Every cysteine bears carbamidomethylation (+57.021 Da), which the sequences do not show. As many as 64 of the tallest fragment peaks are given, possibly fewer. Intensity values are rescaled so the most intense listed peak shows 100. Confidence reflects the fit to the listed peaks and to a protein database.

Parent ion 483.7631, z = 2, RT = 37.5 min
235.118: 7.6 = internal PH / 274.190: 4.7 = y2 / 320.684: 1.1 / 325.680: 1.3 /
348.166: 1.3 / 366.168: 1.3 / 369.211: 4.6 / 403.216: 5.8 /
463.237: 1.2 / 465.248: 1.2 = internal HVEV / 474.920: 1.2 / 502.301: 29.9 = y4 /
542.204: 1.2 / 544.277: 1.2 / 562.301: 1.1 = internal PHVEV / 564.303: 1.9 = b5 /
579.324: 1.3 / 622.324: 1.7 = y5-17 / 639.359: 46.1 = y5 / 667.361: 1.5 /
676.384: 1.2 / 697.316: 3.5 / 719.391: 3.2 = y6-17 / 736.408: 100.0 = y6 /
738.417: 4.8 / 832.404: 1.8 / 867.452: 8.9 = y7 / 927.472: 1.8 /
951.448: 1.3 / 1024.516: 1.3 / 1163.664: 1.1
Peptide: VMPHVEVR - 99%
Mods: none; Theoretical neutral mass: 965.5117 Da; Bonds covered: 6 of 7; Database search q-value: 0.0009; Taxon: Flavobacterium johnsoniae; Neutral mass: 965.512 Da; Termini: one end was not made by the enzyme; Order taken from the database: V7-R8

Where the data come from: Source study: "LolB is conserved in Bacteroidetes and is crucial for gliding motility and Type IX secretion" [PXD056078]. Species: Flavobacterium johnsoniae. Digestion was done with trypsin. The mass spectrometer used for acquisition was timsTOF Pro.